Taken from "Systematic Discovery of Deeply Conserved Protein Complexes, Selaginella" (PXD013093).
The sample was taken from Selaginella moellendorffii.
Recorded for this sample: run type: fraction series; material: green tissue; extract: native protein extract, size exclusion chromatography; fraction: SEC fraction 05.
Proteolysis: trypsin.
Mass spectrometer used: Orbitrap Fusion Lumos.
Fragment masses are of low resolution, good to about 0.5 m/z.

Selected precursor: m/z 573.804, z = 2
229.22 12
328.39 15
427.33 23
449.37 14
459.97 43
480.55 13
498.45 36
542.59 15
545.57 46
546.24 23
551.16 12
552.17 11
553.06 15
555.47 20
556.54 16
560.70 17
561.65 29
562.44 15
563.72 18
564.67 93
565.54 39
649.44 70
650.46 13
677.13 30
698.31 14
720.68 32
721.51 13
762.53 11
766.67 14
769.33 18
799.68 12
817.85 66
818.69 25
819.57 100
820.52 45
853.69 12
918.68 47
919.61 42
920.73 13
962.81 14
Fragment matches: 449.37 -> y5; 649.44 -> y7; 762.53 -> y8; 819.57 -> y9; 918.68 -> y10; 459.97 -> y10^2; 229.22 -> b2; 328.39 -> b3; 498.45 -> b5; 698.31 -> b7; 799.68 -> b8; 480.55 -> b5-18; 564.67 -> p-18^2; 650.46 -> y7 13C; 820.52 -> y9 13C
Sequences that fit:
  DLVGLAETGSGK, 0.99
Modified residues: none
Elemental formula: C48H83N13O19
Matched intensity: 48%
Backbone bonds with an ion: 6 of 11
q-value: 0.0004
Measured neutral mass: 1145.593 Da
Order taken from the database: D1-L2, A6-E7, G9-K12